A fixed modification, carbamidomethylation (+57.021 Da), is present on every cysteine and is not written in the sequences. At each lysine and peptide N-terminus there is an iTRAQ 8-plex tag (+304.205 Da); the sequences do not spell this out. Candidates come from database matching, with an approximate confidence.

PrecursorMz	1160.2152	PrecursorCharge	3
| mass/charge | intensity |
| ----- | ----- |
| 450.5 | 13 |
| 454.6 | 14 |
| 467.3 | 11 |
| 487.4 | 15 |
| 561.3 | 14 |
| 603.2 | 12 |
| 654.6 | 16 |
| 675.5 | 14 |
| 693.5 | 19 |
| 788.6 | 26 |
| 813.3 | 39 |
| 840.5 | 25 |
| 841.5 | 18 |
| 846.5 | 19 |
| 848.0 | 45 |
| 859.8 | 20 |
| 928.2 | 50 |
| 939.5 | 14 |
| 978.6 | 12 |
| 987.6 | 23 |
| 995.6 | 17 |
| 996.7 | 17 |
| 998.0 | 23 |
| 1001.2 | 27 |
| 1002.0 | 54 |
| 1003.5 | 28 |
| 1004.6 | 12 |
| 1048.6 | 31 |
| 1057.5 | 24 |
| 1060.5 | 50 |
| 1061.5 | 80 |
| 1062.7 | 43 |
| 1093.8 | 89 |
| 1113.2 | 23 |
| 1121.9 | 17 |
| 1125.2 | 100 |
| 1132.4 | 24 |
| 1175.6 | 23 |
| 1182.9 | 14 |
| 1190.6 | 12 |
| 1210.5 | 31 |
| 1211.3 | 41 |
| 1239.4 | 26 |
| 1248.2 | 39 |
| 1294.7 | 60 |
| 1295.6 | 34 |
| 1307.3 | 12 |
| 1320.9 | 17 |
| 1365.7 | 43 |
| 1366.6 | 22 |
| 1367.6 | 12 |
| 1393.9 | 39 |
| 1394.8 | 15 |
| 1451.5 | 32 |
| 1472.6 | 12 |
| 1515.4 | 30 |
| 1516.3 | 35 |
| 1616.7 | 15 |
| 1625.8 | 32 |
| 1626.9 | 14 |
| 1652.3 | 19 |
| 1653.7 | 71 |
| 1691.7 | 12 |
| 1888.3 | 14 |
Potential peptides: {"NQM[Oxidation]STIAGDCLLSAAFIAYAGYFDQQM[Oxidation]R": 0.90}
Modified residues: oxidation on M3 and oxidation on M27; Calculated mass: 3477.6310 Da; Bonds covered: 12 of 27; Measured neutral mass: 3477.624 Da; Residues whose order the peaks leave open: N1-I6, A7-L12, S13-A15, Y19-A20, Q26-R28
Assigned peaks:
* 693.5 = y5
* 840.5 = y6 +F
* 1003.5 = y7 +Y
* 1060.5 = y8 +G
* 1294.7 = y10 +YA
* 1365.7 = y11 +A
* 1625.8 = y13 +FI
* 928.2 = y16++ +SAA
* 995.6 = b6
* 1001.2 = b16++
* 1057.5 = b17++ +I
* 1210.5 = b20++ +AYA
* 1393.9 = b23++ +GYF
* 1451.5 = b24++ +D
* 1515.4 = b25++ +Q
* 561.3 = y4-NH3
* 978.6 = b6-NH3
* 1048.6 = b7-H2O or b17-H2O++
* 1004.6 = y7 isotope
* 1295.6 = y10 isotope
* 1366.6 = y11 isotope
* 1626.9 = y13 isotope

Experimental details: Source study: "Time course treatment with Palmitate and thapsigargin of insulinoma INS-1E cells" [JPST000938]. Material from Rattus rattus was analysed. Sample details: material: INS-1E insulinoma cells; strain: INS-1E. The proteins had been digested by trypsin. For these measurements the instrument was LTQ Orbitrap Velos and fragmentation was done by CID. Fragment m/z values are accurate only to about 0.5.